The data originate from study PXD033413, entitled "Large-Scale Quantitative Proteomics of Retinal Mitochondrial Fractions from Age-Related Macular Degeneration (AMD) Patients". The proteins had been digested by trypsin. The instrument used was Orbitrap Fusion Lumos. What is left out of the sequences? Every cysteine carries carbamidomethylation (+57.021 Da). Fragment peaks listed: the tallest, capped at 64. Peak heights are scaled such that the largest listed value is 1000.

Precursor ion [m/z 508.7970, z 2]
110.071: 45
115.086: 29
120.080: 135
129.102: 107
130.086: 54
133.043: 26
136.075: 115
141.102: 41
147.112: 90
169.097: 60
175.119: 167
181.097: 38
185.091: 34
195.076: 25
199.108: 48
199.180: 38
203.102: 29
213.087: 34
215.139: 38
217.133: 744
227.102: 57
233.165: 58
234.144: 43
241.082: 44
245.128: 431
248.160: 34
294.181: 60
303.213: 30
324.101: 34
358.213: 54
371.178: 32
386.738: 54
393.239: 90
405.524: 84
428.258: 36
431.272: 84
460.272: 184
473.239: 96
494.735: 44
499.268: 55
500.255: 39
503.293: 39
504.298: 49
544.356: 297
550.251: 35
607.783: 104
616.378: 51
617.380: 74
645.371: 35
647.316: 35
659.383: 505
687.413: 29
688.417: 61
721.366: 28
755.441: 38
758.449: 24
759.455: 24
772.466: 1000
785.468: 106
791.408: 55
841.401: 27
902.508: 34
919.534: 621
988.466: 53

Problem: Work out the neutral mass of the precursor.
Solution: From (m/z − 1.00728) × 2 we get 1015.579 Da.

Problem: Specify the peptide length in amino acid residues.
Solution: 8 residues long.

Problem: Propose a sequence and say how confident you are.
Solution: PFLDIQKR
Certainty: 0.99
Lower-ranked matches: -

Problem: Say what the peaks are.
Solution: y1 = 175.119 | y2 = 303.213 | y3 = 431.272 | y4 = 544.356 | y5 = 659.383 | y6 = 772.466 | y6^2 = 386.738 | y7 = 919.534 | y7^2 = 460.272 | b2 = 245.128 | b3 = 358.213 | b4 = 473.239 | y6-17 = 755.441 | y7-17 = 902.508 | a2 = 217.133 | imm. F = 120.080